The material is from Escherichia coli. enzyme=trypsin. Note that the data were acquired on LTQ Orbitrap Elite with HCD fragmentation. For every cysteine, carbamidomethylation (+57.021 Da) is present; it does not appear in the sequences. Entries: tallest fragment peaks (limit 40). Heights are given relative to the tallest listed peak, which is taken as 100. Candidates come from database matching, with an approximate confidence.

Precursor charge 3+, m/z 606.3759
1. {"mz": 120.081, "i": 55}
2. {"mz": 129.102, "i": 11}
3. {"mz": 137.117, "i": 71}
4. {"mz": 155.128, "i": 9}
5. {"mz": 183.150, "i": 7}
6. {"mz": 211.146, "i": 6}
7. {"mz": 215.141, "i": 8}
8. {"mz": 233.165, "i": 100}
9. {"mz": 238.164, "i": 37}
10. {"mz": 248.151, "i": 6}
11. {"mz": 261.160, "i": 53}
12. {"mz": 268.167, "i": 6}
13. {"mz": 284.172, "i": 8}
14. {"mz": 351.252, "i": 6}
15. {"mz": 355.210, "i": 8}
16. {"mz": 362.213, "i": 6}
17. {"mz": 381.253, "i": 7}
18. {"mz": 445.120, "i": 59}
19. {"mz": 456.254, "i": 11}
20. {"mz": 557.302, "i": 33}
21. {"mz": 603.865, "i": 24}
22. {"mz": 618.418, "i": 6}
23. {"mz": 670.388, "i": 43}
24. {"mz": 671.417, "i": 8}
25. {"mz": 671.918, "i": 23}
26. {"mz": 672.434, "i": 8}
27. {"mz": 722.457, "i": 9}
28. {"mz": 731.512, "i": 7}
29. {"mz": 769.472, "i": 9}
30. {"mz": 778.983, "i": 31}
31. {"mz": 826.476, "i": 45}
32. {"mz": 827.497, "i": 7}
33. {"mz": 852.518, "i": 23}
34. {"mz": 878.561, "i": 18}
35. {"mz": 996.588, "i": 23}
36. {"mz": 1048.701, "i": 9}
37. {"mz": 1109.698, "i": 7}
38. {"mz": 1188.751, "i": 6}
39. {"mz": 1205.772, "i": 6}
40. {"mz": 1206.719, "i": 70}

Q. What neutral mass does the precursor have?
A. It is 1816.106 Da, since (m/z − 1.00728) × 3 gives that value.

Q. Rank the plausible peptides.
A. LFLTK(+8)PLGIGVLTTAEK(+8) - confident

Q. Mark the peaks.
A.
| m/z | ion |
|---|---|
| 155.128 | y(1) |
| 284.172 | y(2) |
| 355.210 | y(3) |
| 456.254 | y(4) |
| 557.302 | y(5) |
| 670.388 | y(6) |
| 826.476 | y(8) |
| 996.588 | y(10) |
| 1206.719 | y(12) |
| 603.865 | y(12) 2+ |
| 671.918 | y(13) 2+ |
| 778.983 | y(15) 2+ |
| 852.518 | y(16) 2+ |
| 261.160 | b(2) |
| 878.561 | b(8) |
| 137.117 | y(1)-H2O |
| 672.434 | b(13)-H2O 2+ |
| 233.165 | a(2) |
| 183.150 | internal PL-CO |
| 211.146 | internal PL |
| 215.141 | internal LT |
| 238.164 | internal TK(+8) |
| 268.167 | internal PLG |
| 381.253 | internal PLGI |
| 120.081 | immonium F |

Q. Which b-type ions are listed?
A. b2 and b8.

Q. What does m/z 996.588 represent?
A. That's y(10) at m/z 996.588, in other words the last 10 residues (GIGVLTTAEK), charge 1+.

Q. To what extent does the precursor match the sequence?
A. The calculated m/z comes out at 606.3754, for an error of +0.8 ppm.

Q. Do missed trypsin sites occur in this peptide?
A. No missed sites.